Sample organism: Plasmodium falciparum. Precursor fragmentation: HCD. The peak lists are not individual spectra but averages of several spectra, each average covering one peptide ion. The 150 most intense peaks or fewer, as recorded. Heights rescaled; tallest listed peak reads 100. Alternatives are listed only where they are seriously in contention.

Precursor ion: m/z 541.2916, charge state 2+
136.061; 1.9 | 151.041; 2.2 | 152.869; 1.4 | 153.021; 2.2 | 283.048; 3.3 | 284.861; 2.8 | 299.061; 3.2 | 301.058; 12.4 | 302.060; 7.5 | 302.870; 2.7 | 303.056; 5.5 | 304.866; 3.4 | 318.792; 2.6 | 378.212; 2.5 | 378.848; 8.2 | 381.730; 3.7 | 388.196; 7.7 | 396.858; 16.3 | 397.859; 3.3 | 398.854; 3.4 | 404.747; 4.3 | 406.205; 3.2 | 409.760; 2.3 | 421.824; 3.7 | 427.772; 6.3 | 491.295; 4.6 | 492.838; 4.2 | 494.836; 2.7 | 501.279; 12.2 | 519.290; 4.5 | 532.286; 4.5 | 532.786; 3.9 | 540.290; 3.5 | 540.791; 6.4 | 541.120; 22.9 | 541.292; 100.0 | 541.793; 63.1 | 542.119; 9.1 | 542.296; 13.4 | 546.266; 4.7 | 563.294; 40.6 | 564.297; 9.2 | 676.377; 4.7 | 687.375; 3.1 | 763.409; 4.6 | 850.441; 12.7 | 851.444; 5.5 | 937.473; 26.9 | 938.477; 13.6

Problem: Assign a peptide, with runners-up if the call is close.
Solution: [iTRAQ4plex]-SSSLPAYGR - near certain

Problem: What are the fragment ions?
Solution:
- 541.292: prec++
- 541.793: prec++ iso1
- 563.294: y5
- 542.296: prec++ iso2
- 850.441: b7
- 501.279: b4-H2O
- 564.297: y5 iso1
- 388.196: b3-H2O
- 851.444: b7 iso1
- 676.377: y6
- 546.266: y5-NH3
- 763.409: y7
- 491.295: a4
- 519.290: b4
- 532.286: prec-H2O++
- 532.786: prec-H2O++ iso1
- 406.205: b3
- 687.375: b6
- 378.212: a3